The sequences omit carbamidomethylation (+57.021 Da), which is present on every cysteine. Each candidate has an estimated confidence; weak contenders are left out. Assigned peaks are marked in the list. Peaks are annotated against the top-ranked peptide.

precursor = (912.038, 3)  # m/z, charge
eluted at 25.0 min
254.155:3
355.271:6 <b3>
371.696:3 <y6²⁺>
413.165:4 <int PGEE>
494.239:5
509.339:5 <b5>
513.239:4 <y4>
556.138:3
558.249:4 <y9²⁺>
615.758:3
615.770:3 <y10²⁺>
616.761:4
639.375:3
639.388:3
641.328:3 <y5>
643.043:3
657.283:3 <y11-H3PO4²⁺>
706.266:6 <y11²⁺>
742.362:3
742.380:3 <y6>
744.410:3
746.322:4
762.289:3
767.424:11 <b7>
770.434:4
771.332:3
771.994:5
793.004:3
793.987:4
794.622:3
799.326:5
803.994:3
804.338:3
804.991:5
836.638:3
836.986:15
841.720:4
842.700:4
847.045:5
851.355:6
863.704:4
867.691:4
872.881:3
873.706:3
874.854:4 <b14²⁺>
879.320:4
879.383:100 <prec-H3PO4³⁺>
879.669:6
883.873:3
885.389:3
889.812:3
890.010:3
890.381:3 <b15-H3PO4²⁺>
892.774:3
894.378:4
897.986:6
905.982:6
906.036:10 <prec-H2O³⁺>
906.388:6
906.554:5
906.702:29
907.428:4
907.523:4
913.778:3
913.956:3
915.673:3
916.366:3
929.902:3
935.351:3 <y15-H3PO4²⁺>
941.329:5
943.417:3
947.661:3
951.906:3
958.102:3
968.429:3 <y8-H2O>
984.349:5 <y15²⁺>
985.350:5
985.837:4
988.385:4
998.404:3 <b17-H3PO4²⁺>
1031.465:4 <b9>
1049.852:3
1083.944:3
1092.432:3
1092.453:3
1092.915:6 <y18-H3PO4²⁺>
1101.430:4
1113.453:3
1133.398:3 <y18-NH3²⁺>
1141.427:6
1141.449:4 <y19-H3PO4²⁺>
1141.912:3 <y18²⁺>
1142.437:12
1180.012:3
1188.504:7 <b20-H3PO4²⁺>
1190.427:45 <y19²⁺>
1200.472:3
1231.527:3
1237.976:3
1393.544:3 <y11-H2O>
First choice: LLKPGEEPS[Phospho]EYT[Phospho]DEEDTKDHNK 0.80; LLKPGEEPSEY[Phospho]T[Phospho]DEEDTKDHNK 0.10
The fragments leave the site open.
Protein: Membrane-associated progesterone receptor component 2 (PGRMC2, O15173)
Residues: 200-221
Taxon: Homo sapiens
Measured neutral mass: 2733.092 Da

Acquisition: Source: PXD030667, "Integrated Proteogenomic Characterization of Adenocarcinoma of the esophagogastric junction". Taxonomy: Homo sapiens. The digestion used trypsin. Data acquired on autoflex.